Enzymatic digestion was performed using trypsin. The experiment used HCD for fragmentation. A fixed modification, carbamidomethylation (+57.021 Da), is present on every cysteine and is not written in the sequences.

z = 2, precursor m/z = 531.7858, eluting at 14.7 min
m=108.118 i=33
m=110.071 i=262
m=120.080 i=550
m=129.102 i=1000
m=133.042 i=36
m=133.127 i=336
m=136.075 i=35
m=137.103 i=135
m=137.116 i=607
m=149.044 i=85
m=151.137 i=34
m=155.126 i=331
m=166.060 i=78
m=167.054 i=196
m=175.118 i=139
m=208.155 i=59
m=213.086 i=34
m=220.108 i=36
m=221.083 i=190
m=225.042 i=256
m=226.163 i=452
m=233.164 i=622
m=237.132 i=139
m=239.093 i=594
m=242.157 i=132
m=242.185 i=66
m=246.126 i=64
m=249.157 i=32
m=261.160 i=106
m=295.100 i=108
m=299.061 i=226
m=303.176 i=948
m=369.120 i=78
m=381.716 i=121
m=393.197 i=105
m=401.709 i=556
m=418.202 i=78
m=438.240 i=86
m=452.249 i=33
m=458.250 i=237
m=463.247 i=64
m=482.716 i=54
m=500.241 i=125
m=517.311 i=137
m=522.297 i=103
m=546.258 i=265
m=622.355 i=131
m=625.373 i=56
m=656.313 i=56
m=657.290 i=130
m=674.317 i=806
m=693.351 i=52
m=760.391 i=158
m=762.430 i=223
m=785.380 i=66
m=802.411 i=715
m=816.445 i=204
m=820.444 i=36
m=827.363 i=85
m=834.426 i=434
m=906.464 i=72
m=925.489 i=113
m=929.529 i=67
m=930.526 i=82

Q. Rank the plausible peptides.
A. FLKQQDQR [confident]

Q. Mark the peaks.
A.
120.080	F immonium
175.118	y1+
233.164	a2+
242.185	internal LK
261.160	b2+
303.176	y2+
393.197	y6-NH3++
401.709	y6++
418.202	y3+
458.250	y7++
500.241	internal KQQD
517.311	b4+
546.258	y4+
656.313	y5-H2O+
657.290	y5-NH3+
674.317	y5+
760.391	b6+
785.380	y6-NH3+
802.411	y6+

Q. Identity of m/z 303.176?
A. For m/z 303.176, the assignment is y2+: the last 2 residues (QR), charge 1+.